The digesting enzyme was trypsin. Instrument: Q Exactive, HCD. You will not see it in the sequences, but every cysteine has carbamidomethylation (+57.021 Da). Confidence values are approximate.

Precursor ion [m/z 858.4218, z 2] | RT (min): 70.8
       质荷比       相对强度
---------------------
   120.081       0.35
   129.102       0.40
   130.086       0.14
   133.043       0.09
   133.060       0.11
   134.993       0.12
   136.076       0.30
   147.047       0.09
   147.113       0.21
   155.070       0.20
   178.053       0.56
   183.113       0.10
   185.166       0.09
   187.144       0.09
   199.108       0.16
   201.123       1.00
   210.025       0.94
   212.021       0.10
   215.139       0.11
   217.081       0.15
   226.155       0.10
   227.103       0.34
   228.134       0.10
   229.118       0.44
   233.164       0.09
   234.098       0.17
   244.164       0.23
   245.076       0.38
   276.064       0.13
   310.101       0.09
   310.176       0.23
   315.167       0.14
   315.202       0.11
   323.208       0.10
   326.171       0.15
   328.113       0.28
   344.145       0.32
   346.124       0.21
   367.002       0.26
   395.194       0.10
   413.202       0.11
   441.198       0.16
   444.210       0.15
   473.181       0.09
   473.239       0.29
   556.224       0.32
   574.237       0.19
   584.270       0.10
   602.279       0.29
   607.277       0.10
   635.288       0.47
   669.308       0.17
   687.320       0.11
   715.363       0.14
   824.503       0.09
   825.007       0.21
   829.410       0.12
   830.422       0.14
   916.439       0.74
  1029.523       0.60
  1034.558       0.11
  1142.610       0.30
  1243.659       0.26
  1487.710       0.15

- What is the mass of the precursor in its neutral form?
  1714.829 Da, obtained as 2 × (m/z − 1.00728).

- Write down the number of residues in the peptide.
  It contains 14 residues.

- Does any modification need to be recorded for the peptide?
  None.

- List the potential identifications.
  DIDETLLSNIEYYK, firm

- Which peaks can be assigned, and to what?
  * 129.10 = y1-H2O
* 130.09 = y1-NH3
* 136.08 = immonium Y
* 147.11 = y1
* 187.14 = internal TL-CO
* 201.12 = a2
* 215.14 = internal TL
* 217.08 = internal DE-CO
* 228.13 = internal NI
* 229.12 = b2
* 245.08 = internal DE
* 310.18 = y2
* 315.17 = internal LSN
* 328.11 = internal DET-H2O
* 344.15 = b3
* 346.12 = internal DET
* 444.21 = internal SNIE
* 473.24 = y3
* 556.22 = b5-H2O
* 574.24 = b5
* 584.27 = y4-H2O
* 602.28 = y4
* 669.31 = b6-H2O
* 687.32 = b6
* 715.36 = y5
* 829.41 = y6
* 916.44 = y7
* 1029.52 = y8
* 1142.61 = y9
* 1243.66 = y10
* 1487.71 = y12